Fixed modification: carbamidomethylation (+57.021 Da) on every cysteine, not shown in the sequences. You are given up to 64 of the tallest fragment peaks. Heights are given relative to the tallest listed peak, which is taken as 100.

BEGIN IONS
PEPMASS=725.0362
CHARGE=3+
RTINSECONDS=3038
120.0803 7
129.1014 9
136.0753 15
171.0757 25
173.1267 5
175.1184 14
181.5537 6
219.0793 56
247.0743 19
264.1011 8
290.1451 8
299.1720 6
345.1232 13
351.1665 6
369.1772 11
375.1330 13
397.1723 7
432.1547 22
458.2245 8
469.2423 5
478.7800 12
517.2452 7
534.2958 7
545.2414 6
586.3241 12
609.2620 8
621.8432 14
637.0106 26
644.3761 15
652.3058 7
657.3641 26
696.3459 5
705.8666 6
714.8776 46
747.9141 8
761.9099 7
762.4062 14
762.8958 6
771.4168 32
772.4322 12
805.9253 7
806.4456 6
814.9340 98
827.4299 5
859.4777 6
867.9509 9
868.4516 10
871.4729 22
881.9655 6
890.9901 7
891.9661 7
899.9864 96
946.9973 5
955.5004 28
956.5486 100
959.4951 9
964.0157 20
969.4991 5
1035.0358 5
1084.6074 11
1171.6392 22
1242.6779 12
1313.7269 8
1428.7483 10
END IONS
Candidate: DMQGLSLDAASQPSKGGLLER, 99%
Modified residues: none
Molecular formula: C90H153N27O33S
Matched intensity: 73%
Cleavages seen: 13 of 20
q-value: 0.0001
Protein match: Multivesicular body subunit 12A (MVB12A, Q96EY5)
Location: 165-185
Organism: Homo sapiens
Observed mass: 2172.087 Da
Ion assignments: y1 at 175.1184; y6 at 644.3761; y9 at 956.5486; y9 2+ at 478.7800; y10 at 1084.6074; y11 at 1171.6392; y11 2+ at 586.3241; y12 at 1242.6779; y12 2+ at 621.8432; y13 at 1313.7269; y13 2+ at 657.3641; y14 at 1428.7483; y14 2+ at 714.8776; y15 2+ at 771.4168; y16 2+ at 814.9340; y17 2+ at 871.4729; y18 2+ at 899.9864; y19 2+ at 964.0157; b2 at 247.0743; b3 at 375.1330; b4 at 432.1547; b5 at 545.2414; y10-NH3 2+ at 534.2958; y14-H2O 2+ at 705.8666; y15-H2O 2+ at 762.4062; y15-NH3 2+ at 762.8958; y16-H2O 2+ at 805.9253; y18-H2O 2+ at 890.9901; y19-NH3 2+ at 955.5004; a2 at 219.0793; a5 at 517.2452; internal QGL at 299.1720

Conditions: Organism: Homo sapiens. Recorded for this sample: strain: HAP1; material: cells; genotype: ADO knockout, transfected with JUNB-FLAG plasmid; health: chronic myelogenous leukemia derived cell line; treatment: non-targeting control siRNA; dose: 25 nM siRNA; medium: IMDM; extract: JUNB-FLAG immunoprecipitation (Flag-Trap), Arg-C digest. The instrument in this experiment was Orbitrap Eclipse; ions were fragmented by HCD.